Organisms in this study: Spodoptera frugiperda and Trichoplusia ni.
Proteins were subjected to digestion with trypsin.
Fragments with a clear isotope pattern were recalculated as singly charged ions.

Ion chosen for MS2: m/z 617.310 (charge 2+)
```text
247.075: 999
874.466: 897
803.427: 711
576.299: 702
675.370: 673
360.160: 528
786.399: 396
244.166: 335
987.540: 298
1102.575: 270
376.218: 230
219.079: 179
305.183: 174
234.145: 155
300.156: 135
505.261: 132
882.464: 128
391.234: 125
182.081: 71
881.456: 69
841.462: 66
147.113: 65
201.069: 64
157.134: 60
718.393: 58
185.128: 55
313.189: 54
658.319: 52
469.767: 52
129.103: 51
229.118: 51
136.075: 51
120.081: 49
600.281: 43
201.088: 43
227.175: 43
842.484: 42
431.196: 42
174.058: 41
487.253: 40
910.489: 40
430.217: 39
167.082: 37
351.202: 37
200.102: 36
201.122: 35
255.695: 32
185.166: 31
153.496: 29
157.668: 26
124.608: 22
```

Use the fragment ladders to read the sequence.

With a charge of 2+, the precursor at m/z 617.310 amounts to 1232.605 Da as a neutral molecule.

The y-ion series, read from the C-terminus, with a start of 19.018 (water plus a proton):
y1 147.113: +128.095 = K
y2 234.145: +87.032 = S
y3 305.183: +71.038 = A
y4 376.218: +71.035 = A
y5 505.261: +129.043 = E
y6 576.299: +71.038 = A
y7 675.370: +99.071 = V
y8 803.427: +128.057 = Q
y9 874.466: +71.039 = A
y10 987.540: +113.074 = L/I
y11 1102.575: +115.035 = D
Subtract the last y ion from the whole peptide (MH+): 131.04 = M

b series, N-terminal residue first, counted from a proton (1.007):
b2 247.075: +246.068 = a gap that may be D + M (this step gives no order)
b3 360.160: +113.085 = L/I
b4 431.196: +71.036 = A
b6 658.319: +227.123 = a gap that may be A + R, or L/I + N, or Q + V (this step gives no order)

With a calculated mass of 1232.607 Da, MDLAQVAEAASK is the matched peptide. The ladders do not distinguish L from I.

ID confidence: secure, 99%
Explained peaks: 147.113 y1, 234.145 y2, 305.183 y3, 376.218 y4, 505.261 y5, 576.299 y6, 675.370 y7, 803.427 y8, 874.466 y9, 987.540 y10, 1102.575 y11, 247.075 b2, 360.160 b3, 431.196 b4, 658.319 b6, 129.103 y1-H2O, 487.253 y5-H2O, 786.399 y8-NH3, 219.079 a2, 157.134 int(LA-CO), 185.128 int(LA), 200.102 int(AQ), 201.088 int(AE), 201.122 int(DL-CO), 229.118 int(DL), 300.156 int(DLA), 313.189 int(LAQ)